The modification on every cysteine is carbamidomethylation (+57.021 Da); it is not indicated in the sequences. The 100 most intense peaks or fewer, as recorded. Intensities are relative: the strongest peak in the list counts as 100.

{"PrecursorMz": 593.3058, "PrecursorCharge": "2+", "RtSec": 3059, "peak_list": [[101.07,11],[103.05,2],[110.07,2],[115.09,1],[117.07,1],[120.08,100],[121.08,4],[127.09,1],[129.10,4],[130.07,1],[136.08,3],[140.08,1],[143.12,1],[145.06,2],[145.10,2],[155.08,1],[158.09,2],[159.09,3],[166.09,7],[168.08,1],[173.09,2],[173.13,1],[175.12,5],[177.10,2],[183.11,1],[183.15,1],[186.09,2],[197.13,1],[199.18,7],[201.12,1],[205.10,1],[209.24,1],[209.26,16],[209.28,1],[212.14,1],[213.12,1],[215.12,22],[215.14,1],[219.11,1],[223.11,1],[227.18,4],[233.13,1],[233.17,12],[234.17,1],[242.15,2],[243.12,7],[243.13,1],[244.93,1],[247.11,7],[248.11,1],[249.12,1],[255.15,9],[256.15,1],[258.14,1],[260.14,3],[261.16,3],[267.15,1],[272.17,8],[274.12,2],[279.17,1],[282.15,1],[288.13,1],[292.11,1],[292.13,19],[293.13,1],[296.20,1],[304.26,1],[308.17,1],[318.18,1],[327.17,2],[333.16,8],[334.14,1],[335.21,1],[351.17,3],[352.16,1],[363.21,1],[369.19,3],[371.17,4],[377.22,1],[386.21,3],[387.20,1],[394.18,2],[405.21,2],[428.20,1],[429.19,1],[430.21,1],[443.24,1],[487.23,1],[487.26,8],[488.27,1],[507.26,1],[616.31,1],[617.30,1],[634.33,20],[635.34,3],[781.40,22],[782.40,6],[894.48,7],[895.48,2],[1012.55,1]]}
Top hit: SGFLFFTNPR
Reliability: 99%
PTMs: none
Calculated mass: 1184.5978 Da
Explained intensity: 60%
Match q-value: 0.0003
Fragment ions: 175.12 [y1 +R], 272.17 [y2 +P], 386.21 [y3 +N], 487.26 [y4 +T], 634.33 [y5 +F], 781.40 [y6 +F], 894.48 [y7 +L], 145.06 [b2 +SG], 292.13 [b3 +F], 405.21 [b4 +L], 158.09 [y1-NH3], 255.15 [y2-NH3], 369.19 [y3-NH3], 617.30 [y5-NH3], 274.12 [b3-H2O], 387.20 [b4-H2O], 117.07 [a2], 377.22 [a4], 177.10 [int. GF-CO], 205.10 [int. GF], 233.17 [int. FL-CO], 249.12 [int. FT], 261.16 [int. FL], 318.18 [int. GFL], 120.08 [imm F], 121.08 [imm F iso1], 234.17 [int. FL-CO iso1], 256.15 [y2-NH3 iso1], 293.13 [b3 iso1], 488.27 [y4 iso1], 635.34 [y5 iso1], 782.40 [y6 iso1], 895.48 [y7 iso1]

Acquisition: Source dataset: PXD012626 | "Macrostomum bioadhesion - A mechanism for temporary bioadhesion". The sample was prepared from Macrostomum lignano. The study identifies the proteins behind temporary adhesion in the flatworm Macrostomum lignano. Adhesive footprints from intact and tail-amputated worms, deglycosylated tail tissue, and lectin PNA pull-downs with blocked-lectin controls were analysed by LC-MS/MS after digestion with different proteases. Sample conditions: strain: DV1. Proteolysis: trypsin. For these measurements the instrument was Q Exactive and fragmentation was done by HCD.